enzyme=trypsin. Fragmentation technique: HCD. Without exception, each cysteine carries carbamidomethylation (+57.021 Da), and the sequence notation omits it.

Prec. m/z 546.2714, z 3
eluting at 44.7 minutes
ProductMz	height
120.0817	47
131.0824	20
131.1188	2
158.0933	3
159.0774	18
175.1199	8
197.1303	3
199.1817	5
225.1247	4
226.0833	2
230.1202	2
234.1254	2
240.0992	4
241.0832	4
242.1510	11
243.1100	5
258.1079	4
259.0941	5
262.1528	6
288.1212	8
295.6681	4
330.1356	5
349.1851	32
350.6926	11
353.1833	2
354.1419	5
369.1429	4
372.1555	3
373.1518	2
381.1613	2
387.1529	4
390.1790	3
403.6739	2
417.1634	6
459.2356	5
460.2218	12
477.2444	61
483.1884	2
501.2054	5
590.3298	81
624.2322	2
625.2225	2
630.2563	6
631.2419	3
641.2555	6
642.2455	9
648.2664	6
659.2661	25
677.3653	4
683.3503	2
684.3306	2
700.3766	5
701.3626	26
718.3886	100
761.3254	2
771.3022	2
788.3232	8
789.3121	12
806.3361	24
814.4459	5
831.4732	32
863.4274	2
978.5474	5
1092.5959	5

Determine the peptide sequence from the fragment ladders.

The precursor, m/z 546.2714 with charge state 3+, has neutral mass 1635.792 Da.

y series | from C-terminus | start H2O + H+ (19.018):
y1 175.1199: +156.1021 = R
y2 262.1528: +87.0329 = S
y3 349.1851: +87.0323 = S
y4 477.2444: +128.0593 = Q
y5 590.3298: +113.0854 = L/I
y6 718.3886: +128.0588 = Q
y7 831.4732: +113.0846 = L/I
y8 978.5474: +147.0742 = F
y9 1092.5959: +114.0485 = N
What remains between the final y ion and the whole peptide (MH+)? 544.20 = an unread stretch

b series, N-terminal end first, starting from the mass of a proton (1.007):
b2 159.0774: +158.0701 = tentatively A + S, or G + T, order unknown
b3 288.1212: +129.0438 = E
b4 417.1634: +129.0422 = E
b6 659.2661: +242.1027 = tentatively N + Q, order unknown
b7 806.3361: +147.0700 = F

Joining the ladders at b 417.1634 and y 1092.5959: 128.05 = Q

Combined: [gap 158.0701]EEQNFLQLQSSR. These steps give only the mass of each gap. L stands for leucine or isoleucine, which have the same mass.

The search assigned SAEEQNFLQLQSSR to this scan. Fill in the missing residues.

158.0701 Da is SA, whose residues add up to 158.069.
The peptide's calculated mass is 1635.785 Da.

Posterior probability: 0.99
Annotation: 120.0817 -> imm(F); 131.0824 -> a2; 158.0933 -> y1-NH3; 159.0774 -> b2; 175.1199 -> y1; 230.1202 -> y4-H2O^2; 240.0992 -> EQ-H2O internal; 241.0832 -> EE-H2O internal; 242.1510 -> LQ internal; 243.1100 -> QN internal; 258.1079 -> EQ internal; 259.0941 -> EE internal; 262.1528 -> y2; 288.1212 -> b3; 295.6681 -> y5^2; 349.1851 -> y3; 350.6926 -> y6-H2O^2; 354.1419 -> EQN-H2O internal; 369.1429 -> EEQ-H2O internal; 372.1555 -> EQN internal; 387.1529 -> EEQ internal; 390.1790 -> QNF internal; 417.1634 -> b4; 459.2356 -> y4-H2O; 460.2218 -> y4-NH3; 477.2444 -> y4; 590.3298 -> y5; 641.2555 -> b6-H2O; 642.2455 -> b6-NH3; 659.2661 -> b6; 700.3766 -> y6-H2O; 701.3626 -> y6-NH3; 718.3886 -> y6; 788.3232 -> b7-H2O; 789.3121 -> b7-NH3; 806.3361 -> b7; 814.4459 -> y7-NH3; 831.4732 -> y7; 978.5474 -> y8; 1092.5959 -> y9